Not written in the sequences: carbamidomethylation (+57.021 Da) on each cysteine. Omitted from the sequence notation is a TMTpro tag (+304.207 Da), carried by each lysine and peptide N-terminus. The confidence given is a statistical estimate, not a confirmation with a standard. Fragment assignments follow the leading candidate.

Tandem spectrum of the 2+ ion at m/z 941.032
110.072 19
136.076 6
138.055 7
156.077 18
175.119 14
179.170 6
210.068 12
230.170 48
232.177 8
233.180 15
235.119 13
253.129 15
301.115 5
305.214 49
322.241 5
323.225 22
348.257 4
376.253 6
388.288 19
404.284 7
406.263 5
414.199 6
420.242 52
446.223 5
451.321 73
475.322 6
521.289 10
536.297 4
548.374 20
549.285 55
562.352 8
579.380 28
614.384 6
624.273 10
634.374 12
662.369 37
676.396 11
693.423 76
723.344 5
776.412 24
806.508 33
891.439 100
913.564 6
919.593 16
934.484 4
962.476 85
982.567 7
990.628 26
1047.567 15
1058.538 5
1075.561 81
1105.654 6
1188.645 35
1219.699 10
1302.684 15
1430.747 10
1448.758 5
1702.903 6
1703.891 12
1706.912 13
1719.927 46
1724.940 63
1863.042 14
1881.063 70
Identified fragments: 451.321 (y1); 579.380 (y2); 693.423 (y3); 806.508 (y4); 919.593 (y5); 990.628 (y6); 1105.654 (y7); 1219.699 (y8); 420.242 (b1); 549.285 (b2); 662.369 (b3); 776.412 (b4); 891.439 (b5); 962.476 (b6); 1075.561 (b7); 1188.645 (b8); 1302.684 (b9); 1430.747 (b10); 562.352 (y2-NH3); 676.396 (y3-NH3); 1058.538 (b7-NH3); 521.289 (a2); 634.374 (a3); 934.484 (a6); 1047.567 (a7); 1881.063 (precursor); 301.115 (int(NDA)); 414.199 (int(INDA)); 305.214 (tag ion)
Possible identities: {"DEINDALINQK": "very strong, 99%"}
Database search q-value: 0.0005 | Protein's organism: Homo sapiens | Precursor neutral mass: 1880.049 Da | Stretches of unproven order: none

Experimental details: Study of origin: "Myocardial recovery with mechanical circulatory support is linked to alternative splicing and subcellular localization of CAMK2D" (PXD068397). This sample is of Homo sapiens origin. Protease used: trypsin. What were the spectra measured on? Q Exactive HF-X. The software merged each recognised isotope cluster into one peak at charge 1.